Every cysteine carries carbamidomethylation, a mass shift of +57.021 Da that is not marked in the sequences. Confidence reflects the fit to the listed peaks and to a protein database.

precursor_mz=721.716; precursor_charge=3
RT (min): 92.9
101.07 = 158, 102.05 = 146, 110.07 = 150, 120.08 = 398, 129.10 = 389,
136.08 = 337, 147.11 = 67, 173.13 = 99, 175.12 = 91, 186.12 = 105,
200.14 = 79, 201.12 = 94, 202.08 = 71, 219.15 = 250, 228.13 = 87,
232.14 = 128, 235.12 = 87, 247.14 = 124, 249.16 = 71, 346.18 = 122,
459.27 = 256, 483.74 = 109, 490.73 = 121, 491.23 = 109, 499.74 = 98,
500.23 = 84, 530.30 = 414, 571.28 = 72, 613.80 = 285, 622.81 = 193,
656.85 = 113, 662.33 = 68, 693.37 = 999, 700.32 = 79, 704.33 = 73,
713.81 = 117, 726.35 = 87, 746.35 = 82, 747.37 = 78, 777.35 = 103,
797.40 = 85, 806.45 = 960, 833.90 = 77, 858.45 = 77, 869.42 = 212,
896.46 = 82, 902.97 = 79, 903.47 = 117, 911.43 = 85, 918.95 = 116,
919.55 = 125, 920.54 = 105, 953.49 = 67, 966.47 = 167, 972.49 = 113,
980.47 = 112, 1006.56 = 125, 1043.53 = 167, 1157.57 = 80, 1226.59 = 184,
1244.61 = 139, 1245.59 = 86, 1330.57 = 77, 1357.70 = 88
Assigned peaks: 175.12 -> y1 +R; 232.14 -> y2 +G; 346.18 -> y3 +N; 459.27 -> y4 +L; 530.30 -> y5 +A; 693.37 -> y6 +Y; 806.45 -> y7 +I; 1006.56 -> y9 +SI; 247.14 -> b2 +FV; 858.45 -> b7; 972.49 -> b8 +N; 1043.53 -> b9 +A; 1157.57 -> b10 +N; 1244.61 -> b11 +S; 622.81 -> b11++; 1357.70 -> b12 +I; 1226.59 -> b11-H2O; 613.80 -> b11-H2O++; 219.15 -> a2; 173.13 -> SI-CO internal; 200.14 -> LN-CO internal; 201.12 -> SI internal; 202.08 -> NS internal; 228.13 -> LN internal; 235.12 -> PH internal; 726.35 -> PHYTLN internal; 110.07 -> imm. H; 120.08 -> imm. F; 136.08 -> imm. Y
Ranking:
1) FVPHYTLNANSIIYALNGR	confident
Modified residues: none | Formula: C100H151N27O27 | Calculated mass: 2162.1273 Da | Cleavages seen: 13 of 18 | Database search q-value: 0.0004 | Measured neutral mass: 2162.126 Da | Order taken from the database: F1-V2, P3-L7

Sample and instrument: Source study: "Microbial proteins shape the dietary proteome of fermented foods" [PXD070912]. Conditions of this sample: material: tempeh; extract: SDS lysate, S-Trap tryptic peptides. Peptides were generated by digestion with trypsin. The spectra come from Orbitrap Exploris 480, and fragmentation was by HCD.